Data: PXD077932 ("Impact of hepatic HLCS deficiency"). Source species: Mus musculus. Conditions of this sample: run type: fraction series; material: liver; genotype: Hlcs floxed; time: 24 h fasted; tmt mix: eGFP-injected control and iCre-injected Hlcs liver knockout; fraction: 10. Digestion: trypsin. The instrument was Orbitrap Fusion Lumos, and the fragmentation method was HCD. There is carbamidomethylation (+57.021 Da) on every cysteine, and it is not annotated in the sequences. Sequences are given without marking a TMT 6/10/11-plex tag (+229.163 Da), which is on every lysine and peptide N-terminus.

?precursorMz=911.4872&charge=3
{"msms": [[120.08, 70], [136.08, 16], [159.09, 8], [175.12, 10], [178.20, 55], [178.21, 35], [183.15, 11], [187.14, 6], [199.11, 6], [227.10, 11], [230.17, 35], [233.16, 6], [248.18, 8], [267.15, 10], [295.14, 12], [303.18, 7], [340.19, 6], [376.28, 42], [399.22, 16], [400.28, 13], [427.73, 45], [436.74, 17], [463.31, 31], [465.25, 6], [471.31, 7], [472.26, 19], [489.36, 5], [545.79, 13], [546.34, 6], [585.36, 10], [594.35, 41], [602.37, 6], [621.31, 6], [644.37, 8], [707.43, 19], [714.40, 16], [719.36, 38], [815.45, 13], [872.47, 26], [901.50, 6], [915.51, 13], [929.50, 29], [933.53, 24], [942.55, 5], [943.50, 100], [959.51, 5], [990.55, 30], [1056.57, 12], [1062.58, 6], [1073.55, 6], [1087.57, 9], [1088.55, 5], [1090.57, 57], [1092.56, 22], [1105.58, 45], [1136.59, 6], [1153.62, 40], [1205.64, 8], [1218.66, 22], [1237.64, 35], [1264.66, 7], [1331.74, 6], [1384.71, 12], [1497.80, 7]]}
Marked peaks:
175.12,y1 +R
303.18,y2 +Q
644.37,y5 +VLE
959.51,y8 +SLD
1056.57,y9 +P
1153.62,y10 +P
1087.57,y18 2+
719.36,b4
929.50,b6 +PI
1092.56,b7 +Y
1205.64,b8 +I
1136.59,y10-NH3
1264.66,y11-NH3
901.50,a6
472.26,int(FVQP)
120.08,F immonium
136.08,Y immonium
230.17,whole tag
Leading candidate: TDLCPIYIFVQPPSLDVLEQR (secure)
Theoretical neutral mass: 2731.4458 Da
Share of listed intensity explained: 28%
Bond coverage: 11 of 20
From protein: Guanylate kinase (Guk1, Q64520)
Species: Mus musculus
Observed mass: 2731.440 Da
Residues the ladder does not order: T1-L3, P5-I6, F9-Q11, S14-D16, V17-E19